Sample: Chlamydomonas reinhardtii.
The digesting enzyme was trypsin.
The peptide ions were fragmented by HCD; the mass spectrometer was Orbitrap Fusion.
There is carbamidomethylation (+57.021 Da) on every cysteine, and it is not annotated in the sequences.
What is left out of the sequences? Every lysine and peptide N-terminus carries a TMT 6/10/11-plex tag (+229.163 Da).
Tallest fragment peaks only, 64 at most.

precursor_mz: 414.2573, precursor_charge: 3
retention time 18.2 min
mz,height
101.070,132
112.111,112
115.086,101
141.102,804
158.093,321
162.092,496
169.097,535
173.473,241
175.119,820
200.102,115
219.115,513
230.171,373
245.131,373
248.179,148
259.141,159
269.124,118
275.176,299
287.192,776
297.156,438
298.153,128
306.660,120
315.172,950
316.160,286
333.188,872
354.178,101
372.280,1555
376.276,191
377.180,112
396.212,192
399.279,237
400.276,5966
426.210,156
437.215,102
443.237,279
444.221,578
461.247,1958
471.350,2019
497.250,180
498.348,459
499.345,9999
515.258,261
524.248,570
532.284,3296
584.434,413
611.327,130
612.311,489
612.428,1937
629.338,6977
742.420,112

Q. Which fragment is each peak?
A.
y1 +R 175.119
y3 +GT 333.188
y4 +Q 461.247
y5 +A 532.284
y6 +P 629.338
y6^2+ 315.172
y7 +I 742.420
b1 +G 287.192
b2 +L 400.276
b3 +V 499.345
b4 +I 612.428
y1-NH3 158.093
y2-NH3 259.141
y3-NH3 316.160
y4-H2O 443.237
y4-NH3 444.221
y5-NH3 515.258
y6-H2O 611.327
y6-NH3 612.311
y6-NH3^2+ 306.660
a2 372.280
a3 471.350
a4 584.434
PA-CO internal 141.102
PA internal 169.097
AQ internal 200.102
PAQ internal 297.156
PAQG internal 354.178
imm. Q 101.070
cleaved tag 230.171

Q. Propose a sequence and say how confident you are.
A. GLVIPAQGTR - 99%

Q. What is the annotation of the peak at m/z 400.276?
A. m/z 400.276 is due to b2, that is, the first 2 residues (GL), charge 1+.